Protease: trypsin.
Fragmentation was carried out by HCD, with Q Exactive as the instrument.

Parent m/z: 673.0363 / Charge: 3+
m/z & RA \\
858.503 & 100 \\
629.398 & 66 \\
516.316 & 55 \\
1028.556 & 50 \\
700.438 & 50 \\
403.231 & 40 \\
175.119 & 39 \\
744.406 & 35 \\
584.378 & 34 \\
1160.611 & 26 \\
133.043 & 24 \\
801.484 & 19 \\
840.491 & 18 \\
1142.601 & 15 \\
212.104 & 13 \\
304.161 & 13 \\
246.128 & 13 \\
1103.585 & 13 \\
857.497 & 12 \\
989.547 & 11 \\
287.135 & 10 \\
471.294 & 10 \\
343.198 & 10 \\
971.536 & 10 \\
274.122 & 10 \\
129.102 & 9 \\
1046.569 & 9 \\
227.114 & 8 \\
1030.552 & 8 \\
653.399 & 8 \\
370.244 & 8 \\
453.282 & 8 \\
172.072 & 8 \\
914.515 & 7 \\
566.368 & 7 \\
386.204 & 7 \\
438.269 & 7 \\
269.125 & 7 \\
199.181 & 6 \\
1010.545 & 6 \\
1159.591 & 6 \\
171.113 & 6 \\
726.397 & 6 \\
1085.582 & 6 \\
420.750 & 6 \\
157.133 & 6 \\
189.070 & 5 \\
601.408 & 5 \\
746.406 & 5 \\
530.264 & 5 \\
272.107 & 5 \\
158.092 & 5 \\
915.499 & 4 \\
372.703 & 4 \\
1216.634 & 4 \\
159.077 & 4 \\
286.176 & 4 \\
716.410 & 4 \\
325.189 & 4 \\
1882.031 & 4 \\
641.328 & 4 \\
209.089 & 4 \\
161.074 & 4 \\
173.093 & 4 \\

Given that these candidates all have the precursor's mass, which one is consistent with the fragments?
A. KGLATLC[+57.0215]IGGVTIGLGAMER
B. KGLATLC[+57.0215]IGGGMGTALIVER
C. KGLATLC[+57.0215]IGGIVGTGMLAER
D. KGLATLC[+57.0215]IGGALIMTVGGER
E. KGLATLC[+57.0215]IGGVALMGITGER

The answer is B, KGLATLC[+57.0215]IGGGMGTALIVER. The counts of b and y ions that match are 13 for A, 23 for B, 13 for C, 13 for D and 13 for E.

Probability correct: 0.99
Ion assignments:
858.503 y8+
629.398 y5+
516.316 y4+
1028.556 b11+
700.438 y6+
403.231 y3+
175.119 y1+
744.406 b7+
584.378 b6+
1160.611 y12+
133.043 immonium C(cam)
801.484 y7+
840.491 y8-H2O+
1142.601 y12-H2O+
304.161 y2+
246.128 int(LC[+57.0215]-CO)
1103.585 y11+
857.497 b8+
989.547 y9+
287.135 y2-NH3+
471.294 b5+
343.198 int(GLAT)
971.536 b10+
274.122 int(LC[+57.0215])
1046.569 y10+
370.244 b4+
453.282 b5-H2O+
172.072 int(GGG)
914.515 b9+
566.368 b6-H2O+
386.204 y3-NH3+
1010.545 b11-H2O+
1159.591 b12+
171.113 int(GL)
726.397 b7-H2O+
1085.582 y11-H2O+
420.750 y8-H2O++
189.070 int(GM)
158.092 y1-NH3+
372.703 b7++
1216.634 b13+
159.077 int(GT)
286.176 int(LAT)
716.410 a7+
161.074 int(GM-CO)
173.093 int(AT)